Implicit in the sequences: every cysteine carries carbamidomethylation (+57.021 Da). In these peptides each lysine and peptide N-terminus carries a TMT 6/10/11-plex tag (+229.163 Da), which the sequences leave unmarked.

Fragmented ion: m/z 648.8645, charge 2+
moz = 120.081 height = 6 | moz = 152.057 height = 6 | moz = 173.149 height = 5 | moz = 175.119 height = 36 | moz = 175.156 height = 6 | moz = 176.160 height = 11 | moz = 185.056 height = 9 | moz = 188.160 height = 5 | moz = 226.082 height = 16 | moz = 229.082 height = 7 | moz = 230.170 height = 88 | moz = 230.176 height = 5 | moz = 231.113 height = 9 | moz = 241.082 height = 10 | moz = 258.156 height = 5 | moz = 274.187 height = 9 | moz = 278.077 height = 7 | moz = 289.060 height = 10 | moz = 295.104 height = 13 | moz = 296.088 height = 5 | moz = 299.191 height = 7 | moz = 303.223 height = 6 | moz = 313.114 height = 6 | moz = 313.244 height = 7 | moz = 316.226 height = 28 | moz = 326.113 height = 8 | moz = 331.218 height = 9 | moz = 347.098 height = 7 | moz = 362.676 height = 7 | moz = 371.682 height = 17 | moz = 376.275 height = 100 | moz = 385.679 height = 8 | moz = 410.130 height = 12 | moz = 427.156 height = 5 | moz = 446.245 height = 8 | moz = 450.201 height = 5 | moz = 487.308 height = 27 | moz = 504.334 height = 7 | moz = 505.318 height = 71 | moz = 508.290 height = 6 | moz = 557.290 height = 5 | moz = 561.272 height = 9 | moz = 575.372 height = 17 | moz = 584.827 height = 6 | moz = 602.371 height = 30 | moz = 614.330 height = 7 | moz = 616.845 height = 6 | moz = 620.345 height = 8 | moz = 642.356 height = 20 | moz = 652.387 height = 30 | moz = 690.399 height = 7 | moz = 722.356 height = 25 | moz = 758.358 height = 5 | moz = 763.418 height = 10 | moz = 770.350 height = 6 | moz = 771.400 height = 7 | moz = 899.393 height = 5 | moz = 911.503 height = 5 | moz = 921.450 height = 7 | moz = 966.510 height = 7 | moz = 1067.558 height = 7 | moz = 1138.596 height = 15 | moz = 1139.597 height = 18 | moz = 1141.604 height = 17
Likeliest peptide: TFEDAQK
Conf.: high
Modified residues: only the fixed ones
Formula: C52[13C]8H95N11[15N]2O18
Theoretical neutral mass: 1295.7127 Da
Precursor error: +1.3 ppm
Intensity explained: 34%
Bond coverage: 5 of 6
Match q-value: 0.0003
Taxon: Homo sapiens
Order not fixed by the main ion series: F2-E3
Peak annotations:
ion	m/z
y1	376.275
intact tag	230.170
y2-17	487.308
b4	722.356
y3	575.372
b1	331.218
b6	921.450
y4	690.399
y2	504.334
y6	966.510
imm. F	120.081
a1	303.223

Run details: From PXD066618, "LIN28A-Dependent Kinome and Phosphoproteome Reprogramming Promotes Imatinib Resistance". The biological material was derived from Homo sapiens. SP3 cleanup, LysC/trypsin digestion, TMT-11plex labelling with pervanadate-treated pTyr booster channel; SH2-superbinder pTyr enrichment then Ti4+-IMAC pSer/pThr enrichment; high-pH reversed-phase fractionation; nanoLC C18 on a Q Exactive Plus in DDA mode. Sample details: material: cells; medium: IMDM with GlutaMAX and 10% fetal bovine serum; extract: pSer/pThr phosphopeptides (Ti4+-IMAC). The protease used was trypsin. The peptide ions were fragmented by HCD; the mass spectrometer was Q Exactive Plus.